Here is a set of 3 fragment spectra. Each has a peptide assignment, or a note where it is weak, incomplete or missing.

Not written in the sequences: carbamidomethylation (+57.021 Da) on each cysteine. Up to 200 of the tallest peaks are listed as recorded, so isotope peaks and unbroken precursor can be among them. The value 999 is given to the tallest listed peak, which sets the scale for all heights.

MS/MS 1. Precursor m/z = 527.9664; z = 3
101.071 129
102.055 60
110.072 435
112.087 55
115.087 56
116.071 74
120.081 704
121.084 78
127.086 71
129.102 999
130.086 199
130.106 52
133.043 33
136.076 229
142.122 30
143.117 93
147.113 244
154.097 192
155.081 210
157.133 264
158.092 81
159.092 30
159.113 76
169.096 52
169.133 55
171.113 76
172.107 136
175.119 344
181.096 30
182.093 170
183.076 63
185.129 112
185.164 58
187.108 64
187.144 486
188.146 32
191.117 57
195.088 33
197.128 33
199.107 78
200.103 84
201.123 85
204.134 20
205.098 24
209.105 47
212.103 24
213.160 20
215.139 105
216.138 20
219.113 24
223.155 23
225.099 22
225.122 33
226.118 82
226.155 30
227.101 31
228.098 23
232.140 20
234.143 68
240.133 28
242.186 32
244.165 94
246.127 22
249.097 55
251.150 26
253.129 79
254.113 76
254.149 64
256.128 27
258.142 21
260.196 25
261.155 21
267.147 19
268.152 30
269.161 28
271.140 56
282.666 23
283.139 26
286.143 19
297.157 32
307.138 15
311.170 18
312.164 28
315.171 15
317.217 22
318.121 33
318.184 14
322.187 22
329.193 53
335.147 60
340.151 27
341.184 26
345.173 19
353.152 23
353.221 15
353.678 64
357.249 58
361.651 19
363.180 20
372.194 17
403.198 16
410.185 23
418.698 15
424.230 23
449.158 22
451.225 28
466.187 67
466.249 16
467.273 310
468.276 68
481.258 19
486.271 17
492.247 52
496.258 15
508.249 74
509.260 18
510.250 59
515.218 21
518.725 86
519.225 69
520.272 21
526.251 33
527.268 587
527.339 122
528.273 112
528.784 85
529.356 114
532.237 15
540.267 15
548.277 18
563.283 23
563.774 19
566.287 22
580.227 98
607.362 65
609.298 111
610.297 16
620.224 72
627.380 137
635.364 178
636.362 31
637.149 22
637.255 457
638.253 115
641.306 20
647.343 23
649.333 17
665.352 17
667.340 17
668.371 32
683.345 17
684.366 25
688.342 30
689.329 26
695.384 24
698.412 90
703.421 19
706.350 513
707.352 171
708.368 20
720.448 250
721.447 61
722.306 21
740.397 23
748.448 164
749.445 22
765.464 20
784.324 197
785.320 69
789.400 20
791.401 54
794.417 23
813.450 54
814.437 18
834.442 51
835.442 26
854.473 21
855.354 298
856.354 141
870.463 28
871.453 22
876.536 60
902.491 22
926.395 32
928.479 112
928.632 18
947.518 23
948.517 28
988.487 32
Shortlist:
  RPVNPALKPTGFER (confidence 99%)
Calculated monoisotopic mass: 1580.8787 Da; Backbone bonds with an ion: 9 of 13; Measured neutral mass: 1580.877 Da; Residues the ladder does not order: R1-N4, F12-E13
Marked peaks:
m/z 175.119: y1
m/z 451.225: y3
m/z 226.118: y3^2
m/z 508.249: y4
m/z 609.298: y5
m/z 706.350: y6
m/z 353.678: y6^2
m/z 834.442: y7
m/z 947.518: y8
m/z 467.273: b4
m/z 234.143: b4^2
m/z 282.666: b5^2
m/z 635.364: b6
m/z 318.184: b6^2
m/z 748.448: b7
m/z 876.536: b8
m/z 158.092: y1-NH3
m/z 688.342: y6-H2O
m/z 689.329: y6-NH3
m/z 695.384: b13-H2O^2
m/z 607.362: a6
m/z 720.448: a7
m/z 256.128: int(PTG)
m/z 283.139: int(NPA)
m/z 311.170: int(PVN)
m/z 403.198: int(PTGF)
m/z 532.237: int(PTGFE)
m/z 102.055: imm E
m/z 112.087: imm R-NH3
m/z 120.081: imm F
m/z 121.084: imm F iso1
m/z 468.276: b4 iso1
m/z 610.297: y5 iso1
m/z 636.362: b6 iso1
m/z 707.352: y6 iso1
m/z 721.447: a7 iso1
m/z 749.445: b7 iso1
m/z 835.442: y7 iso1

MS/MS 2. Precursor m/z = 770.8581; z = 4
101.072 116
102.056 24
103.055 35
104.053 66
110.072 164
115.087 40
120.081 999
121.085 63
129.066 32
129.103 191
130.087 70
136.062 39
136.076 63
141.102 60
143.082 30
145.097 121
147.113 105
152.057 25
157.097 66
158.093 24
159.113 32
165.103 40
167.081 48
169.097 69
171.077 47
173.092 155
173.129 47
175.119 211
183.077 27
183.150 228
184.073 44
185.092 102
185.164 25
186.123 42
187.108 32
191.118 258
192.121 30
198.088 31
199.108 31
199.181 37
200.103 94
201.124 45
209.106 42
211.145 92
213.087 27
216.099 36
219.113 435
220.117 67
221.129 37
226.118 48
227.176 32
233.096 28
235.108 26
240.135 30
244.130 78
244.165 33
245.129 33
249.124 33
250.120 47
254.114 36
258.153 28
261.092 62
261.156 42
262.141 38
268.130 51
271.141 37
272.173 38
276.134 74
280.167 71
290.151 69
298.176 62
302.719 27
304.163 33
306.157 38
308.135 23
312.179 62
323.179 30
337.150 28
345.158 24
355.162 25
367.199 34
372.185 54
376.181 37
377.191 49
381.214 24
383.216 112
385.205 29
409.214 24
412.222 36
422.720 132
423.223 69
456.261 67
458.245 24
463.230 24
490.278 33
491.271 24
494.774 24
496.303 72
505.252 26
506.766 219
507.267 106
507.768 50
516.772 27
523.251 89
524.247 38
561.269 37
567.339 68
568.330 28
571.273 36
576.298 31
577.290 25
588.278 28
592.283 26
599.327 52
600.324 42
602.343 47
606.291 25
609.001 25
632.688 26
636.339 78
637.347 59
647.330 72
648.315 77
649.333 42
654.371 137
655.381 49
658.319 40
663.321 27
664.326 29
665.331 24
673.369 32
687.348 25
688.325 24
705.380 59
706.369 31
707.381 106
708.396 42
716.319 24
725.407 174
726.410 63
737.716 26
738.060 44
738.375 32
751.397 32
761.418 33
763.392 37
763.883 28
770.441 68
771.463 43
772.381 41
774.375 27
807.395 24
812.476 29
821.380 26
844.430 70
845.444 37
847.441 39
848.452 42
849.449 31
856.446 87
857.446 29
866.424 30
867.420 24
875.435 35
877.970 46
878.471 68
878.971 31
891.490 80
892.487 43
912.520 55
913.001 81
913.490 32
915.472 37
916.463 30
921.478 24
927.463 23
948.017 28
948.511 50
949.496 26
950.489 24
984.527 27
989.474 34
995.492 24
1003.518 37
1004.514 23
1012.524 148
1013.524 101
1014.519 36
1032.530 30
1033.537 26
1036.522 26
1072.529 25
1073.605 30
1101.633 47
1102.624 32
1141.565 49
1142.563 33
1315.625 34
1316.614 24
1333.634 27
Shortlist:
  TAAQFSVS(ph)PSTFQSPISSSSFMASALAHR (confidence 35%)
  TAAQFSVSPSTFQS(ph)PISSSSFMASALAHR (confidence 20%)
  TAAQFS(ph)VSPSTFQSPISSSSFMASALAHR (confidence 15%)
  TAAQFSVSPSTFQSPIS(ph)SSSFMASALAHR (confidence 5%)
Same sequence; the site is what is uncertain.
Measured neutral mass: 3079.403 Da
Marked peaks (best match):
m/z 175.119: y1
m/z 312.179: y2
m/z 383.216: y3
m/z 496.303: y4
m/z 567.339: y5
m/z 654.371: y6
m/z 725.407: y7
m/z 856.446: y8
m/z 1003.518: y9
m/z 173.092: b2
m/z 244.130: b3
m/z 372.185: b4
m/z 606.291: b6
m/z 158.093: y1-NH3
m/z 1072.529: y10-H2O
m/z 1333.634: y13-H2O
m/z 226.118: b3-H2O
m/z 355.162: b4-NH3
m/z 588.278: b6-H2O
m/z 687.348: b7-H2O
m/z 688.325: b7-NH3
m/z 774.375: b8-H3PO4
m/z 145.097: a2
m/z 271.141: int(AAQ)
m/z 280.167: int(SPI-H2O)
m/z 298.176: int(SPI)
m/z 561.269: int(PSTFQ)
m/z 101.072: imm Q
m/z 104.053: imm M
m/z 110.072: imm H
m/z 120.081: imm F
m/z 121.085: imm F iso1
m/z 726.410: y7 iso1
m/z 857.446: y8 iso1
m/z 1004.514: y9 iso1

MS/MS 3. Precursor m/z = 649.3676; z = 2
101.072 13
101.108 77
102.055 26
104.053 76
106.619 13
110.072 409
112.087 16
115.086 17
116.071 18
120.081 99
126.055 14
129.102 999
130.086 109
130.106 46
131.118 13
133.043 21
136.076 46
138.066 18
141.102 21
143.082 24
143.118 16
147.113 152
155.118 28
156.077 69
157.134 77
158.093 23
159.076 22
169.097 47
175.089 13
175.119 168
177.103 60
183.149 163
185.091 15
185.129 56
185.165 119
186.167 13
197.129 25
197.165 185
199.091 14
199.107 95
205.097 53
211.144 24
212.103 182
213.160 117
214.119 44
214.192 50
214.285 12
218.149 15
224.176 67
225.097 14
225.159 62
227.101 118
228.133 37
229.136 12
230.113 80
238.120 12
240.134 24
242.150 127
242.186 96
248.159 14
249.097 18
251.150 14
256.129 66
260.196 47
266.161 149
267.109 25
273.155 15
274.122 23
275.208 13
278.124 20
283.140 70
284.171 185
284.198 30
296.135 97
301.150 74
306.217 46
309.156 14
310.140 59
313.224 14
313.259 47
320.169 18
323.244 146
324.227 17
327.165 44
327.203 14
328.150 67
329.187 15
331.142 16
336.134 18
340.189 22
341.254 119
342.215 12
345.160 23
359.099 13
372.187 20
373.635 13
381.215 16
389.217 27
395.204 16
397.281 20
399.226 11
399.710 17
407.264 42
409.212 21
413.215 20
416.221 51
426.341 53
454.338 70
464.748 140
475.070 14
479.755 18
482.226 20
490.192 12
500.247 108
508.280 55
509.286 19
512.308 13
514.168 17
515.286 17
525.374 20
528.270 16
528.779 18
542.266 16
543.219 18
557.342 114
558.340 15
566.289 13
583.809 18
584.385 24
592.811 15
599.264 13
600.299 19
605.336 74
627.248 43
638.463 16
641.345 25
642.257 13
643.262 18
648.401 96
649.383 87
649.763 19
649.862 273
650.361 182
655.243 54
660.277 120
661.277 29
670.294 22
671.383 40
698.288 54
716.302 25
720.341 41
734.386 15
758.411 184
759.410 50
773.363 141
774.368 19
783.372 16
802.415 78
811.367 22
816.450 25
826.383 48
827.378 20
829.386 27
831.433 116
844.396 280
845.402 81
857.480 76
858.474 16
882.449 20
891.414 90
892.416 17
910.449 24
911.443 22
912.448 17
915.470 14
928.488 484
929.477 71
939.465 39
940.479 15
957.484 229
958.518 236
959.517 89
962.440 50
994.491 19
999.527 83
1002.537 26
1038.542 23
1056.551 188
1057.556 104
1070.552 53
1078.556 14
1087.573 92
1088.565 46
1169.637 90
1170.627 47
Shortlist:
  KLVIALCSEHK (confidence 99%)
Calculated monoisotopic mass: 1296.7224 Da; Backbone bonds with an ion: 10 of 10; Measured neutral mass: 1296.721 Da; Residues the ladder does not order: none
Marked peaks:
m/z 147.113: y1
m/z 284.171: y2
m/z 413.215: y3
m/z 500.247: y4
m/z 660.277: y5
m/z 773.363: y6
m/z 844.396: y7
m/z 957.484: y8
m/z 1056.551: y9
m/z 528.779: y9^2
m/z 1169.637: y10
m/z 242.186: b2
m/z 341.254: b3
m/z 454.338: b4
m/z 525.374: b5
m/z 638.463: b6
m/z 129.102: y1-H2O
m/z 130.086: y1-NH3
m/z 266.161: y2-H2O
m/z 395.204: y3-H2O
m/z 826.383: y7-H2O
m/z 939.465: y8-H2O
m/z 1038.542: y9-H2O
m/z 224.176: b2-H2O
m/z 225.159: b2-NH3
m/z 323.244: b3-H2O
m/z 324.227: b3-NH3
m/z 101.108: a1
m/z 214.192: a2
m/z 313.259: a3
m/z 426.341: a4
m/z 284.198: int(VIA)
m/z 345.160: int(ALC)
m/z 397.281: int(LVIA)
m/z 514.168: int(CSEH)
m/z 102.055: imm E
m/z 110.072: imm H
m/z 133.043: imm C(cam)
m/z 130.106: y1-H2O iso1
m/z 661.277: y5 iso1
m/z 774.368: y6 iso1
m/z 845.402: y7 iso1
m/z 1057.556: y9 iso1

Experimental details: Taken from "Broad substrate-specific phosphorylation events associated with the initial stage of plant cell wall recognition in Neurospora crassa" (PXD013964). Organism of origin: Neurospora crassa. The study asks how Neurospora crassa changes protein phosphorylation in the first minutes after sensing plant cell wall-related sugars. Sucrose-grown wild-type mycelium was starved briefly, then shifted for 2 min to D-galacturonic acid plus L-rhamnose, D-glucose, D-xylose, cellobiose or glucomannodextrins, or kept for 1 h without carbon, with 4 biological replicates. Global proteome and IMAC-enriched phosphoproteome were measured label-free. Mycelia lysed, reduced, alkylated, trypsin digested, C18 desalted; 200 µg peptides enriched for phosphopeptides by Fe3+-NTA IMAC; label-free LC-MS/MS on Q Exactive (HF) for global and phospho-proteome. The proteins had been digested by trypsin.